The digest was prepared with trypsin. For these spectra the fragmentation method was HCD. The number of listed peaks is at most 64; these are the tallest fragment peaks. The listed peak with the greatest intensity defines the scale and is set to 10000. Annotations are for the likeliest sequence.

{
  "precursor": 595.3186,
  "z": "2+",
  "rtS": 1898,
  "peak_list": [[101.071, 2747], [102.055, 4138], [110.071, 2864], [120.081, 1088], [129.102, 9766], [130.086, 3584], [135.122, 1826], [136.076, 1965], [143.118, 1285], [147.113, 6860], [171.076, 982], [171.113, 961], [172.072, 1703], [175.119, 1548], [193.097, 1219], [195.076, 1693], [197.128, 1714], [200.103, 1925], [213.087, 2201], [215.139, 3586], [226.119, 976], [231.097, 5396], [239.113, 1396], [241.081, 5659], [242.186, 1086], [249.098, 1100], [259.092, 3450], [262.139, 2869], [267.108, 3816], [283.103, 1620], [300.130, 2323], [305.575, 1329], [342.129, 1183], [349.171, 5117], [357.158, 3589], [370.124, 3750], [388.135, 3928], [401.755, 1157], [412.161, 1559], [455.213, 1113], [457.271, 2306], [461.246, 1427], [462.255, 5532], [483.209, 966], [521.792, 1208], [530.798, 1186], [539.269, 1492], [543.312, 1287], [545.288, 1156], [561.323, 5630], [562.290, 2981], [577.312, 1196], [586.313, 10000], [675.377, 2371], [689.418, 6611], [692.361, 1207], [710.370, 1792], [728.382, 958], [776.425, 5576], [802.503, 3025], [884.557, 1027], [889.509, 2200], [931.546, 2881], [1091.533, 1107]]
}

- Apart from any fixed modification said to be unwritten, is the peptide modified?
  No, nothing to report.

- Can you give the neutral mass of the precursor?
  1188.623 Da; that is (m/z − 1.00728) times 2.

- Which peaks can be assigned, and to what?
  y1 +K	147.113
y2 +D	262.139
y3 +S	349.171
y4 +L	462.255
y5 +V	561.323
y6 +K	689.418
y7 +I	802.503
y7 2+	401.755
y8 +E	931.546
y9 2+ +E	530.798
b2 +EE	259.092
b3 +E	388.135
b6 +IKV	728.382
y1-H2O	129.102
y1-NH3	130.086
y5-H2O	543.312
y8-H2O 2+	457.271
y9-H2O 2+	521.792
b2-H2O	241.081
b3-H2O	370.124
b4-H2O	483.209
b6-H2O	710.370
a1	102.055
a2	231.097
precursor-H2O 2+	586.313
internal IK	242.186

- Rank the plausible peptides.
  EEEIKVLSDK
Chance of being right: 0.99
Also possible: none found

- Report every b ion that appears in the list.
  b2, b3 and b6.

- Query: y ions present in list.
  y1, y2, y3, y4, y5, y6, y7, y8 and y9.